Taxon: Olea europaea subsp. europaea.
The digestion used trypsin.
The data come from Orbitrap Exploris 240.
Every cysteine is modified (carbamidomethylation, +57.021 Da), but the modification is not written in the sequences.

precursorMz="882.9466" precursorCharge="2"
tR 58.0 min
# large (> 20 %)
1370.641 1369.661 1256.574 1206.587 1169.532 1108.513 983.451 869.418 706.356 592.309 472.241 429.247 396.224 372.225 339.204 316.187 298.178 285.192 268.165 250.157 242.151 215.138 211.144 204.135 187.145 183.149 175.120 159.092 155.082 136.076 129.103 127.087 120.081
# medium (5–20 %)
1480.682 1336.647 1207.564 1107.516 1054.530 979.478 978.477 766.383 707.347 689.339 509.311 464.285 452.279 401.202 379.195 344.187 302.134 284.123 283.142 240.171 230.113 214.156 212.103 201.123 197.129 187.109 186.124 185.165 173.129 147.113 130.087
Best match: GPLQLSWNYNYGPAGK (confidence 90%)
Theoretical neutral mass: 1763.8631 Da
Share of listed intensity explained: 66%
Bonds covered: 13 of 15
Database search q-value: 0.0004
Protein match: chitinase (OLEA9_A060505, A0A8S0PUT7)
Protein positions: 173-188
Organism: Olea europaea
Precursor neutral mass: 1763.879 Da
Peak identities: [(147.11, "y1"), (204.14, "y2"), (372.23, "y4"), (429.25, "y5"), (592.31, "y6"), (706.36, "y7"), (869.42, "y8"), (983.45, "y9"), (1169.53, "y10"), (1256.57, "y11"), (1369.66, "y12"), (155.08, "b2"), (268.17, "b3"), (396.22, "b4"), (509.31, "b5"), (1336.65, "b11"), (129.10, "y1-H2O"), (130.09, "y1-NH3"), (186.12, "y2-H2O"), (187.11, "y2-NH3"), (689.34, "y7-NH3"), (1480.68, "y13-NH3"), (250.16, "b3-H2O"), (379.20, "b4-NH3"), (127.09, "a2"), (240.17, "a3"), (173.13, "internal LS-CO"), (183.15, "internal PL-CO"), (201.12, "internal LS"), (211.14, "internal PL"), (214.16, "internal LQ-CO"), (242.15, "internal LQ"), (283.14, "internal GPAG"), (339.20, "internal PLQ"), (136.08, "Y immonium"), (159.09, "W immonium")]